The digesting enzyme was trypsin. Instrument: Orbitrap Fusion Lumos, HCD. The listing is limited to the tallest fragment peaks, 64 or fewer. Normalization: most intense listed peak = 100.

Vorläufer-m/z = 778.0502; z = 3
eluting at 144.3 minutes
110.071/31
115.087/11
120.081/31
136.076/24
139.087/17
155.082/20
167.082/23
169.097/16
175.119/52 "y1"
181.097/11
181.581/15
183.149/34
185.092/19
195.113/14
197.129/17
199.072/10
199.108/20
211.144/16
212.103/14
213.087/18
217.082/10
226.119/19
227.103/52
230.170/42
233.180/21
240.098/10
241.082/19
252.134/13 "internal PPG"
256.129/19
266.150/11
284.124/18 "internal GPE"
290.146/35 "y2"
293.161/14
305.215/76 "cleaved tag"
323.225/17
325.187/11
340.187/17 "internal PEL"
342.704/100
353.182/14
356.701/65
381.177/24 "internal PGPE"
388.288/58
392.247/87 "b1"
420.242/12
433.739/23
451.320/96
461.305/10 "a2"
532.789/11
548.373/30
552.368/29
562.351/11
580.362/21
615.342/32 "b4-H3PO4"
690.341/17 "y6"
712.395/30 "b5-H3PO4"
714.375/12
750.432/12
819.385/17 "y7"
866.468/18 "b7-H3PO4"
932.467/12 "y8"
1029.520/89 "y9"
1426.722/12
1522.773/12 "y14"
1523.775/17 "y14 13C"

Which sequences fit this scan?
[+304.2071]-SPGS[+79.9663]PPGPELPIETALDDR
Match confidence: 99%

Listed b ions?
b1.

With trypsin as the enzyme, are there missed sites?
Zero missed sites.

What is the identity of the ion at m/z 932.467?
The identity of the m/z 932.467 peak is y8: the last 8 residues (IETALDDR), charge 1+.